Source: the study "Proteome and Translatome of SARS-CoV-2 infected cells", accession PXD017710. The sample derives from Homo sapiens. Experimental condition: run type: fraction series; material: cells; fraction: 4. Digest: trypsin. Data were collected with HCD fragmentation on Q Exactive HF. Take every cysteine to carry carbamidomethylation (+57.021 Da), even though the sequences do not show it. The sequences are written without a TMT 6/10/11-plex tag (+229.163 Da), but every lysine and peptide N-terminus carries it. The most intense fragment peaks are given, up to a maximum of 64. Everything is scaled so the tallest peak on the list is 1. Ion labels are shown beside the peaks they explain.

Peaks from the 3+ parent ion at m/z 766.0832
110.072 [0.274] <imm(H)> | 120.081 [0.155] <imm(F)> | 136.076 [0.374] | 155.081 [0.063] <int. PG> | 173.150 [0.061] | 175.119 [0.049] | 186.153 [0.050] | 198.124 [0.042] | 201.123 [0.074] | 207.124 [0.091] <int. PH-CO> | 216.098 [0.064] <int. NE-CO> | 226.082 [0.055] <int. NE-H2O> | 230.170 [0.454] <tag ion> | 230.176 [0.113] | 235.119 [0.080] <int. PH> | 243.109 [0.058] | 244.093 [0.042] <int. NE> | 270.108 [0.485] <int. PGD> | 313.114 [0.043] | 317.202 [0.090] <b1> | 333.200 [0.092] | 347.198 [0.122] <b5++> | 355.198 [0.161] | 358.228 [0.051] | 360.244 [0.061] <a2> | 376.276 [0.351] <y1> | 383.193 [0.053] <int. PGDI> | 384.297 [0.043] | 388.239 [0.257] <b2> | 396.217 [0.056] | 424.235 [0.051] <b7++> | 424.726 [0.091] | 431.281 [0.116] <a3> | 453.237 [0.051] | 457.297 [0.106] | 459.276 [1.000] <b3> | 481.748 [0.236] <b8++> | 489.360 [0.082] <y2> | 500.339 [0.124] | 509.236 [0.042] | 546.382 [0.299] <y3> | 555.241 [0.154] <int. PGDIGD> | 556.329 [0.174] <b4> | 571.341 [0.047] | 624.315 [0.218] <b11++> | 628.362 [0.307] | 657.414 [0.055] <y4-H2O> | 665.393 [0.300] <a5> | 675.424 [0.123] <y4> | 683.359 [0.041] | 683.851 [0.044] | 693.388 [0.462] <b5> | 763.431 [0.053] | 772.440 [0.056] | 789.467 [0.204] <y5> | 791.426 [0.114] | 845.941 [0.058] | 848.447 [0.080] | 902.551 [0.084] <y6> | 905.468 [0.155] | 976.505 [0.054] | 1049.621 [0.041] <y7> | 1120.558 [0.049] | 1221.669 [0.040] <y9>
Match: SAAPHPGDIGDFINEGLK
Estimated confidence: 99%
Chemical formula: C97[13C]8H164N24[15N]2O31
Monoisotopic mass: 2295.2265 Da
Precursor error: +0.6 ppm
Bond coverage: 15 of 17
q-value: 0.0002
Protein match: Cadherin-2 (CDH2, P19022)
Measured neutral mass: 2295.228 Da